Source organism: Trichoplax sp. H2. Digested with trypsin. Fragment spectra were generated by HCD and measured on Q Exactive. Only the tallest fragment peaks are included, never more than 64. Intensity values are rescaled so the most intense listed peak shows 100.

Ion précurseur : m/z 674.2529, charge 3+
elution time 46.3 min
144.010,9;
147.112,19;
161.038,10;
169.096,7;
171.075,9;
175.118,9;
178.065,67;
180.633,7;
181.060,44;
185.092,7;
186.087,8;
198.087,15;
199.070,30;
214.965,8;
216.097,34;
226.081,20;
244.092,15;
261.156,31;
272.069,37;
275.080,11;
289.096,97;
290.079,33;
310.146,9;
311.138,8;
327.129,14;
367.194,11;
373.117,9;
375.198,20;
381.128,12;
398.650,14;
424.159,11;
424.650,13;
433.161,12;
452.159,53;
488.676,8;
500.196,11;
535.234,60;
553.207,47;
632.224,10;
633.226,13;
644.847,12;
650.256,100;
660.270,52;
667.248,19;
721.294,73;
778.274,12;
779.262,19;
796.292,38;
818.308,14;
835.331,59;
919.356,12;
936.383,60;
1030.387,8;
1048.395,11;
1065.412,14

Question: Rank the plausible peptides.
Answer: C(+57.02)QYTNEC(+57.02)ETNADC(+57.02)NNK, confident

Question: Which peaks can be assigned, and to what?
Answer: {"y1": 147.11, "internal-NA": 186.09, "internal-TN-H2O": 198.09, "internal-TN": 216.10, "internal-NE-H2O": 226.08, "internal-NE": 244.09, "y2": 261.16, "b2-NH3": 272.07, "internal-C(+57.02)N": 275.08, "b2": 289.10, "internal-EC(+57.02)": 290.08, "y3": 375.20, "b3": 452.16, "y4": 535.23, "b4": 553.21, "y5-NH3": 633.23, "y5": 650.26, "b5": 667.25, "y6": 721.29, "b6-H2O": 778.27, "b6-NH3": 779.26, "b6": 796.29, "y7-NH3": 818.31, "y7": 835.33, "y8-NH3": 919.36, "y8": 936.38, "y9-NH3": 1048.40}

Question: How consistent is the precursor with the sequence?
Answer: Theory gives m/z 674.2525; the error is then +0.6 ppm.

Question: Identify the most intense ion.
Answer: Identity of m/z 650.256: y5 - the last 5 residues (DCNNK), charge 1+.

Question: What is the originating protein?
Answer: DOMON domain-containing protein (TRIADDRAFT_64351, B3SB41, Trichoplax adhaerens), residues 196 to 211.

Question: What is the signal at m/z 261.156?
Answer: What appears at m/z 261.156 is y2, namely the last 2 residues (NK), charge 1+.